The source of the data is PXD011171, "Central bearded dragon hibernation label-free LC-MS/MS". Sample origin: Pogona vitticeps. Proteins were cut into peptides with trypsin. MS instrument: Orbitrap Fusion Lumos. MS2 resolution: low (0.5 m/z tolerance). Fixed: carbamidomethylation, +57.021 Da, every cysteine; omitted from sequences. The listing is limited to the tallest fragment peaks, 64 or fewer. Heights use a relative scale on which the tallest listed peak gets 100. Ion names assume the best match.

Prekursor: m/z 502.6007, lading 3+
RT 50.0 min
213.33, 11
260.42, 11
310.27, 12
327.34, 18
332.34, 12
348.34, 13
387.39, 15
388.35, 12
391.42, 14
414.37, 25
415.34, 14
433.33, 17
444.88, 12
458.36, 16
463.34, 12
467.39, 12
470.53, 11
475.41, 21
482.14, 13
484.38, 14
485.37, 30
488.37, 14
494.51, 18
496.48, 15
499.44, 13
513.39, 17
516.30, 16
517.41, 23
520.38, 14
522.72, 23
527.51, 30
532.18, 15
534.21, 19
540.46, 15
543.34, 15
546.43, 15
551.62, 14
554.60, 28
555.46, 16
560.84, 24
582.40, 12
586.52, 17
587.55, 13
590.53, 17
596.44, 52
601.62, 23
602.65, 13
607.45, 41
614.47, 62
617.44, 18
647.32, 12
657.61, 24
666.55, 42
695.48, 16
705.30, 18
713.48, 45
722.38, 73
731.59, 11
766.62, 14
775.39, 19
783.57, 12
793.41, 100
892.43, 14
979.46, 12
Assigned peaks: 260.42 -> y2, 391.42 -> y3, 414.37 -> b4, 499.44 -> a5, 520.38 -> y4, 527.51 -> b5, 596.44 -> y11^2+, 607.45 -> y5, 614.47 -> b6, 695.48 -> b7-H2O, 713.48 -> b7, 722.38 -> y6, 793.41 -> y7
Peptide matches:
- KGEVLSVADSEMLK, 99%
PTMs: none
Formula: C64H112N16O23S
Matched intensity: 37%
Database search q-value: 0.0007